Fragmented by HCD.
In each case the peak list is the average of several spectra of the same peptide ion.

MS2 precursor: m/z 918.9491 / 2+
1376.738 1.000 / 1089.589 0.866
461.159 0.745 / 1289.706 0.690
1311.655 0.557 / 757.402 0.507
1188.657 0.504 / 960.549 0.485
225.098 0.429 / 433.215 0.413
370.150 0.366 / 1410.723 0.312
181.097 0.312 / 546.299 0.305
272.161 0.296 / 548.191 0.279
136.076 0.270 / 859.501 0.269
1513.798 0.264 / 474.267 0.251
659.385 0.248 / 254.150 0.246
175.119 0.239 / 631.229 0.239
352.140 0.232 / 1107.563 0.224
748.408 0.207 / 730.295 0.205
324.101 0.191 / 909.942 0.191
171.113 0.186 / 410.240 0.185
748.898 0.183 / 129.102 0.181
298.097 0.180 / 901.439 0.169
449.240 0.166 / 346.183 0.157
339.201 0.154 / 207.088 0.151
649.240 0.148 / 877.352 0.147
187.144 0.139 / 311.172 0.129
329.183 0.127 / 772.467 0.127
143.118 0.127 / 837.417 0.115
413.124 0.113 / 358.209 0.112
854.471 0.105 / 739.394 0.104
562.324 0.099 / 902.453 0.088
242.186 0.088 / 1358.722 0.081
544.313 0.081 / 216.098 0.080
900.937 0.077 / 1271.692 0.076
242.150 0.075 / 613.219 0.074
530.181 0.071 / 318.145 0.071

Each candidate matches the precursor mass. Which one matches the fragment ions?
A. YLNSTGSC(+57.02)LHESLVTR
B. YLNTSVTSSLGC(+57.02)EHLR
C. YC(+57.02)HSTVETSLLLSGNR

(C)

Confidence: 0.99
Peak labels: y1 (175.119), y3 (346.183), y4 (433.215), y5 (546.299), y6 (659.385), y7 (772.467), y8 (859.501), y9 (960.549), y10 (1089.589), y11 (1188.657), y12 (1289.706), y13 (1376.738), y14 (1513.798), y14^2 (757.402), y15^2 (837.417), b2 (324.101), b3 (461.159), b4 (548.191), b5 (649.240), b7 (877.352), y12-H2O (1271.692), y13-H2O (1358.722), b4-H2O (530.181), b5-H2O (631.229), b6-H2O (730.295), parent-H2O^2 (909.942), internal HS-H2O (207.088), internal HS (225.098), internal C(+57.02)H (298.097), immonium Y (136.076)